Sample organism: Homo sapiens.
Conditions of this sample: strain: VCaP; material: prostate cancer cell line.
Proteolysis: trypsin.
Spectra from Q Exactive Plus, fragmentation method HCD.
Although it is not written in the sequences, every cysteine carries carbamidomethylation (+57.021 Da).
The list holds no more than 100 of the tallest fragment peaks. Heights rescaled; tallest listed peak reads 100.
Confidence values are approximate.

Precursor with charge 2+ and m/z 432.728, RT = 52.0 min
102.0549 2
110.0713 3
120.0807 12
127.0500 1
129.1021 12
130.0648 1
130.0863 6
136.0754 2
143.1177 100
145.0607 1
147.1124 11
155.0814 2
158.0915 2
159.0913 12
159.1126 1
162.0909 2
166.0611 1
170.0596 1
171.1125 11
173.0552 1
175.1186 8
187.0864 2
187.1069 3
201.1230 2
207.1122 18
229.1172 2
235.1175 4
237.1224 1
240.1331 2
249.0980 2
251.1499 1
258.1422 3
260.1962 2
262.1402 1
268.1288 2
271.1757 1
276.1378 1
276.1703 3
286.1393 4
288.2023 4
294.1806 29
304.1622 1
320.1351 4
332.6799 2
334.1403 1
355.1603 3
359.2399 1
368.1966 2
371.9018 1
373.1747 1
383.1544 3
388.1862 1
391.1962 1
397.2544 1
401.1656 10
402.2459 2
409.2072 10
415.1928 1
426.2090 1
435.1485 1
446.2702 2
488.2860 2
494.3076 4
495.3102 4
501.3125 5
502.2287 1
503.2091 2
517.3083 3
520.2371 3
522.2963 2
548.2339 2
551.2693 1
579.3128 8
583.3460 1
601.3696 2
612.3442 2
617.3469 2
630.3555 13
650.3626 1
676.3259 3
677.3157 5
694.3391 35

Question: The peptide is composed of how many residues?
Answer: Number of residues: 8.

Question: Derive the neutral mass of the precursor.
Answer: 863.441 Da, i.e. (m/z − 1.00728) × 2.

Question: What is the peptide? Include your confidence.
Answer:
1) GIN(+0.98)GIDFK: confident

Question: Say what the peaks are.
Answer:
| m/z | ion |
|---|---|
| 120.08 | imm(F) |
| 129.10 | y1-H2O |
| 130.09 | y1-NH3 |
| 143.12 | a2 |
| 145.06 | int. N(+0.98)G-CO |
| 147.11 | y1 |
| 171.11 | b2 |
| 173.06 | int. N(+0.98)G |
| 201.12 | int. IN(+0.98)-CO |
| 229.12 | int. IN(+0.98) |
| 258.14 | a3 |
| 268.13 | b3-H2O |
| 276.17 | y2-H2O |
| 286.14 | b3 |
| 294.18 | y2 |
| 391.20 | y3-H2O |
| 401.17 | int. N(+0.98)GID |
| 409.21 | y3 |
| 522.30 | y4 |
| 579.31 | y5 |
| 676.33 | y6-H2O |
| 677.32 | y6-NH3 |
| 694.34 | y6 |

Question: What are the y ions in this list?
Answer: y1, y2, y3, y4, y5 and y6.

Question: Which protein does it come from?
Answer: Ceramide transfer protein (CERT1, Q9Y5P4), residues 235 to 242.

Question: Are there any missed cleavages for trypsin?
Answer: Missed sites: 0.

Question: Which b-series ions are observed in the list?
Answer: b2 and b3.